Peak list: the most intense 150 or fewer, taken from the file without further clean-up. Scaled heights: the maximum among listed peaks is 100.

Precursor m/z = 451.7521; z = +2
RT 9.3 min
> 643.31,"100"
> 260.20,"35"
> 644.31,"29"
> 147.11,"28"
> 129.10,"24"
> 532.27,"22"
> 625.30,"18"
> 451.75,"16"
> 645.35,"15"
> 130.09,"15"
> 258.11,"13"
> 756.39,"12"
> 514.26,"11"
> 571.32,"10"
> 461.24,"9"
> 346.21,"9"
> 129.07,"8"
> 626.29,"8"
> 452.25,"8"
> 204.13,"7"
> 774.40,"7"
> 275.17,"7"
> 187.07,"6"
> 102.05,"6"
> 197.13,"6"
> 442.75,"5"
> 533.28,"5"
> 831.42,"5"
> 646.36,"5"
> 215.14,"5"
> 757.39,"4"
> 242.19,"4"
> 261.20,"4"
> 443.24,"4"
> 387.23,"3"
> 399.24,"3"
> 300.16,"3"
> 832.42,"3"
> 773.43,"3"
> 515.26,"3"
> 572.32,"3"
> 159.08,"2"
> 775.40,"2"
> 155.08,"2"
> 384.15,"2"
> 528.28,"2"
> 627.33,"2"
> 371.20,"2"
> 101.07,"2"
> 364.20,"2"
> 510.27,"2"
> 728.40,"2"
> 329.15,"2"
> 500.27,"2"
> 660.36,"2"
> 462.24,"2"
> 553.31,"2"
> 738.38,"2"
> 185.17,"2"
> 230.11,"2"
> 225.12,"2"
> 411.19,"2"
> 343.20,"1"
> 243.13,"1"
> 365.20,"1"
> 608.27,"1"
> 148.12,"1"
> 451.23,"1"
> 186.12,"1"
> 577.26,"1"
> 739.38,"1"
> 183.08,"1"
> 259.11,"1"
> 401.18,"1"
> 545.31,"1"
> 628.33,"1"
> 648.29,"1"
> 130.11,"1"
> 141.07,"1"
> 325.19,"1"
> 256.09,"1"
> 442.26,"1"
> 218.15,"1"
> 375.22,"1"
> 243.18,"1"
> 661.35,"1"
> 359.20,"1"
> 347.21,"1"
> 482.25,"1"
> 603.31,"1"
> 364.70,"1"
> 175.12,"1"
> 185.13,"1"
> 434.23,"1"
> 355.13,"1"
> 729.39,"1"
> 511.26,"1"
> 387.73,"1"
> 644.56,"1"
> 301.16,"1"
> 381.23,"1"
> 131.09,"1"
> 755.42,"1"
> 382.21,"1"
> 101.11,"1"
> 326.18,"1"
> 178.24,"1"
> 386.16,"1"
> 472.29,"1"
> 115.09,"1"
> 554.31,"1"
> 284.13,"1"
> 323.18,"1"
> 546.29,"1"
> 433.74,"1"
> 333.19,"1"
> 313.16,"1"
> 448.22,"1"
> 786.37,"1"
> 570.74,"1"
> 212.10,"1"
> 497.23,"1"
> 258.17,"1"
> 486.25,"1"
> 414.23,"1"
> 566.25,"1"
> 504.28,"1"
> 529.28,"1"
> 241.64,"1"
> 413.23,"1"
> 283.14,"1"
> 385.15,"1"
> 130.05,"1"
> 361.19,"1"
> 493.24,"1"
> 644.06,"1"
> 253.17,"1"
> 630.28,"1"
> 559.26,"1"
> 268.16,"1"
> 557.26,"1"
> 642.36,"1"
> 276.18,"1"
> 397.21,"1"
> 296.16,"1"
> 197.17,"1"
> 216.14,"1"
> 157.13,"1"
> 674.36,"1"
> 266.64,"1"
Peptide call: ELREDLK
Estimated confidence: very high
Modifications: none
Elemental formula: C38H67N11O14
Matched intensity: 58%
Backbone bonds with an ion: 6 of 6
What each peak is: 101.11 Imm-K; 102.05 a1; 129.10 y1-H2O; 130.09 y1-NH3; 130.11 y1-H2O iso1; 131.09 y1-NH3 iso1; 147.11 y1; 148.12 y1 iso1; 215.14 a2; 216.14 a2 iso1; 225.12 b2-H2O; 242.19 y2-H2O; 243.13 b2; 260.20 y2; 261.20 y2 iso1; 375.22 y3; 381.23 b3-H2O; 382.21 b3-NH3; 387.23 y6^2; 387.73 y6^2 iso1; 399.24 b3; 401.18 internal-RED; 442.75 parent-H2O^2; 451.75 parent^2; 452.25 parent^2 iso1; 510.27 b4-H2O; 514.26 internal-LRED; 528.28 b4; 625.30 b5-H2O; 642.36 y5-H2O; 643.31 b5; 644.31 b5 iso1; 660.36 y5; 728.40 a6; 738.38 b6-H2O; 739.38 b6-H2O iso1; 756.39 b6; 757.39 b6 iso1

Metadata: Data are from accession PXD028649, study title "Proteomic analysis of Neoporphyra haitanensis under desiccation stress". Sample source (organism): Pyropia haitanensis. Conditions of this sample: material: thalli; treatment: desiccation to 5% relative water content. The digesting enzyme was trypsin. The fragmentation method was HCD, and the measurements were made on Orbitrap Fusion Lumos.